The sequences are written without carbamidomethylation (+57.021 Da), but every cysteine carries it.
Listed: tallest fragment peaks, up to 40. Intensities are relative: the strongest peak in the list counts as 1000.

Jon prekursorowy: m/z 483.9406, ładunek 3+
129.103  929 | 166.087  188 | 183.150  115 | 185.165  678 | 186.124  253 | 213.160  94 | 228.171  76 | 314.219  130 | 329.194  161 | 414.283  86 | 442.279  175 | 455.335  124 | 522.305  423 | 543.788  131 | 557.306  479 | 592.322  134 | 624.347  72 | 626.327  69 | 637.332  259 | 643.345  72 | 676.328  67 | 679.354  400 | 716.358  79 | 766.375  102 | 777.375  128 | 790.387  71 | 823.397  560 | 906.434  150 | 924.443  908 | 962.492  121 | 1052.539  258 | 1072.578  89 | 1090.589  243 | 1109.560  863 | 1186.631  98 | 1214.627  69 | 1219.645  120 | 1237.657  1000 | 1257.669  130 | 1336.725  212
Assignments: y1 +F at 166.087; y4 +SIR at 522.305; y5 +D at 637.332; y6 +E at 766.375; y7 +G at 823.397; y8 +T at 924.443; y9 +K at 1052.539; y10 +G at 1109.560; y11 +K at 1237.657; y12 +V at 1336.725; b2 +IV at 213.160; y8-H2O at 906.434; y11-H2O at 1219.645; a2 at 185.165; KG internal at 186.124; VK internal at 228.171; KGK internal at 314.219
Peptide call: IVKGKTGEDSIRF, probability 99%
Intensity explained: 61%
Cleavages seen: 10 of 12
Source protein: 32 kDa GBP (lec-2, Q20684)
Observed mass: 1448.800 Da

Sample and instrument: Sample source (organism): Caenorhabditis elegans. Conditions of this sample: strain: syp-4::ha(ie29); gfp::cosa-1(meIs8); genotype: HA-tagged SYP-4, GFP-tagged COSA-1; material: meiotic nuclei from germline; time: young adult (48 hours after L1); medium: peptone-enriched nematode growth medium with E. coli OP50; treatment: bait: anti-HA antibody (SYP-4::HA); extract: anti-HA immunoprecipitation, in-gel digestion. The digesting enzyme was chymotrypsin.